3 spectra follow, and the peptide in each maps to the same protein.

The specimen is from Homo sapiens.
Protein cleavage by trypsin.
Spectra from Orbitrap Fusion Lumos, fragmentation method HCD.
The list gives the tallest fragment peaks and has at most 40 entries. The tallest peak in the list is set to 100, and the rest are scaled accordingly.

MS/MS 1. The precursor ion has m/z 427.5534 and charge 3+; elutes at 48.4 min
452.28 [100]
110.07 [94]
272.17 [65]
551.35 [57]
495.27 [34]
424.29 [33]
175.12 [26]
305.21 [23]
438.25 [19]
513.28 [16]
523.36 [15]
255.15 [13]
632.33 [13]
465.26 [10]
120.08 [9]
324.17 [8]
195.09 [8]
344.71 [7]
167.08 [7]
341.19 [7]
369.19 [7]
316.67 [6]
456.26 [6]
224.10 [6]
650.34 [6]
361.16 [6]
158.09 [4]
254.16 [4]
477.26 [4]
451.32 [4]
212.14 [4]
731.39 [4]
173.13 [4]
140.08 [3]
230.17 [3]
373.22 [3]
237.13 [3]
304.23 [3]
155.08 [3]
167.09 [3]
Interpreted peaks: y1 (175.12), y2 (272.17), b1 (452.28), b2 (551.35), b3²⁺ (344.71), b4²⁺ (373.22), y1-NH3 (158.09), y2-H2O (254.16), y2-NH3 (255.15), y3-H3PO4 (341.19), y4-H3PO4 (438.25), y5-H3PO4 (495.27), y6-H3PO4 (632.33), y6-H3PO4²⁺ (316.67), y7-H3PO4 (731.39), b6-H3PO4²⁺ (456.26), a1 (424.29), a2 (523.36), internal GP (155.08), internal HG-CO (167.09), internal HG (195.09), internal VH (237.13), imm H (110.07), imm F (120.08), intact tag (305.21)
ID: (tmtpro)-FVHGPS(ph)PR (secure, 99%)

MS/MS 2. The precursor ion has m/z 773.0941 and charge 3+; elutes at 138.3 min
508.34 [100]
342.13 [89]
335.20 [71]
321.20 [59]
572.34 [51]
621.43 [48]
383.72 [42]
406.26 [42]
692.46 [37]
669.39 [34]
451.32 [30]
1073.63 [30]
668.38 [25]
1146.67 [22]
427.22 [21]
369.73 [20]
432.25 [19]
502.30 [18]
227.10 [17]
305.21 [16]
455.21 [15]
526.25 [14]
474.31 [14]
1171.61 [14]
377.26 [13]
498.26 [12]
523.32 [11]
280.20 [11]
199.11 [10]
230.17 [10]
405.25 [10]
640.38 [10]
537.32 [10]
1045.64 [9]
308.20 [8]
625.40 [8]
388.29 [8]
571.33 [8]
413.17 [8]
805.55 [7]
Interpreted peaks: y1 (451.32), y2 (508.34), y3 (621.43), y4 (692.46), y5 (805.55), y8 (1146.67), b1 (406.26), b8 (1171.61), b3-H3PO4 (572.34), b4-H3PO4 (669.39), b8-H3PO4 (1073.63), internal PE-CO (199.11), internal PE (227.10), internal PPI (308.20), internal PED (342.13), internal PPPI (405.25), internal IPED (455.21), internal PPPPI (502.30), internal PEDIA (526.25), intact tag (305.21)
ID: (tmtpro)-TPS(ph)PPPPIPEDIALGK(tmtpro) (secure, 99%)

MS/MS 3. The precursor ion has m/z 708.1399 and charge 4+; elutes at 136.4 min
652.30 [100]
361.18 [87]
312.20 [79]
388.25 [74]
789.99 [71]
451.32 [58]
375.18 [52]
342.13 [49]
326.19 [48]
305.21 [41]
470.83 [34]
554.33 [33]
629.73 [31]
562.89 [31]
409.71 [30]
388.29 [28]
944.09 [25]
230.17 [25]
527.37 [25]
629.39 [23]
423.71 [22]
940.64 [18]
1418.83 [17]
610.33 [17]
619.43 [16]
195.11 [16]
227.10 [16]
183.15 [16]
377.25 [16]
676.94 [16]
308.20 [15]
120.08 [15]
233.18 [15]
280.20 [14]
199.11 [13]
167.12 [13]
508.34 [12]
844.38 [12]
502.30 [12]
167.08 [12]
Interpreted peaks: y1 (451.32), y3 (940.64), y3²⁺ (470.83), y4²⁺ (527.37), y5²⁺ (562.89), y6²⁺ (619.43), y7²⁺ (676.94), y9²⁺ (789.99), y12³⁺ (629.39), b3-H3PO4 (652.30), internal PPI (308.20), internal PED (342.13), internal PPPPI (502.30), intact tag (305.21), y12³⁺+i (629.73)
ID: (tmtpro)-T(ph)PS(ph)PPPPIPEDIALGK(tmtpro)K(tmtpro) (secure, 99%)

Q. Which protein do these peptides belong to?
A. Zinc finger CCCH domain-containing protein 13 (ZC3H13, Q5T200).